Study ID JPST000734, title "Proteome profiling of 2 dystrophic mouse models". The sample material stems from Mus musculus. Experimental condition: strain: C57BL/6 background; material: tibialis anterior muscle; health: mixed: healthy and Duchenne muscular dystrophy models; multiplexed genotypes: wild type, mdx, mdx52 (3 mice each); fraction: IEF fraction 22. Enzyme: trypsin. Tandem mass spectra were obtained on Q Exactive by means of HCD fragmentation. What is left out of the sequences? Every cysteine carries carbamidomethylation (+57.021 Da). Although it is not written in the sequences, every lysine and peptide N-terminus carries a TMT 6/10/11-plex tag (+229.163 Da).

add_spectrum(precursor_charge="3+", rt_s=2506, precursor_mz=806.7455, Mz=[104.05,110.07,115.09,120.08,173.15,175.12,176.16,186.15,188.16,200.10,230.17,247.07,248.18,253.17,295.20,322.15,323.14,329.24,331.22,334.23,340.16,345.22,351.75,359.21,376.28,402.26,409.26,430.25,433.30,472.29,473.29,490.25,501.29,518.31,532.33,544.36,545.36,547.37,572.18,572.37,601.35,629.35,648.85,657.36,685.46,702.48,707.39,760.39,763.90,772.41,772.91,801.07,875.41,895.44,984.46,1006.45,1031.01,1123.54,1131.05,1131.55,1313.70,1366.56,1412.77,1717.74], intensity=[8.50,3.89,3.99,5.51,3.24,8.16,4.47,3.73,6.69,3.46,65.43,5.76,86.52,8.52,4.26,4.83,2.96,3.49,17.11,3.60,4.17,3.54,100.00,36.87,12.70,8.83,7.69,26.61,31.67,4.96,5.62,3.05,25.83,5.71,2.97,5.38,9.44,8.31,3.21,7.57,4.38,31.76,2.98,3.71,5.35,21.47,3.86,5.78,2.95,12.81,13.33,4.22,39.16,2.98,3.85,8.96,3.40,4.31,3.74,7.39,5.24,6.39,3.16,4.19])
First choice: EAAQMDMVND(-h2o)GVEDLRGK (70%); or EAAQMDMVNDGVED(-h2o)LRGK (10%); or EAAQMDMVNDGVE(-h2o)DLRGK (5%)
Source protein: Glutathione S-transferase P 1 (Gstp1, P19157)
Position in protein: 86-103
Taxon: Mus musculus
Measured neutral mass: 2417.215 Da
Annotated peaks (first sequence):
m/z 104.05: Imm-M
m/z 200.10: internal-AQ
m/z 230.17: intact tag
m/z 247.07: internal-MD
m/z 295.20: y3^2
m/z 331.22: a1
m/z 351.75: y4^2
m/z 359.21: b1
m/z 376.28: y1
m/z 402.26: a2
m/z 409.26: y5^2
m/z 430.25: b2
m/z 433.30: y2
m/z 473.29: a3
m/z 501.29: b3
m/z 572.37: y3-NH3
m/z 601.35: a4
m/z 629.35: b4
m/z 648.85: y10-NH3^2
m/z 657.36: y10^2
m/z 685.46: y4-NH3
m/z 702.48: y4
m/z 760.39: b5
m/z 763.90: y12-NH3^2
m/z 772.41: y12^2
m/z 772.91: y12^2 iso1
m/z 801.07: prec-NH3^3
m/z 875.41: b6
m/z 895.44: y14^2
m/z 984.46: b16-H2O^2
m/z 1006.45: b7
m/z 1313.70: y10
m/z 1412.77: y11